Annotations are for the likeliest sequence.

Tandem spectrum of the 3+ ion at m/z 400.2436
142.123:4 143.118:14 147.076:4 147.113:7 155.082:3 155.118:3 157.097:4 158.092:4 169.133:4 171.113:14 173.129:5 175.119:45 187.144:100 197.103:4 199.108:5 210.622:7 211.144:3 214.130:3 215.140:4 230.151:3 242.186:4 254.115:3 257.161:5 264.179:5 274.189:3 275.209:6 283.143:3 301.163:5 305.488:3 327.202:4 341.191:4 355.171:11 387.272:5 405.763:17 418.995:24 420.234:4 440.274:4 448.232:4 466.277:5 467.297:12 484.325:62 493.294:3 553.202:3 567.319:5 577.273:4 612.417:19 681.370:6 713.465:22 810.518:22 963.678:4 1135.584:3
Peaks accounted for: 175.119 [y1+ +R], 274.189 [y2+ +V], 387.272 [y3+ +I], 484.325 [y4+ +P], 612.417 [y5+ +K], 713.465 [y6+ +T], 810.518 [y7+ +P], 405.763 [y7++], 215.140 [b2+ +TL], 158.092 [y1-NH3+], 257.161 [y2-NH3+], 467.297 [y4-NH3+], 440.274 [y8-H2O++], 187.144 [a2+], 171.113 [int(PT-CO)], 199.108 [int(PT)], 211.144 [int(PI)], 230.151 [int(TK)], 327.202 [int(PTK)]
Candidate peptides:
1. TLSSPTKPIVR	99%
PTMs: none; Precursor error: +0.7 ppm; Intensity explained: 67%; Bonds covered: 8 of 10; Protein's organism: Equus caballus; Measured neutral mass: 1197.709 Da
Further peaks fit a co-eluting peptide: GRSFENNLNTYKR (4+, m/z 400.46): 214.130 [b2+], 301.163 [b3+], 448.232 [b4+], 466.277 [y3+], 577.273 [b5+], 681.370 [y5+]

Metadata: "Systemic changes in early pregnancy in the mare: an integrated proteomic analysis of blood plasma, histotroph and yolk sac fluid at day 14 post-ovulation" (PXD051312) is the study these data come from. Species sampled: Equus caballus. The peptides come from proteins digested with trypsin. Fragmentation mode: HCD.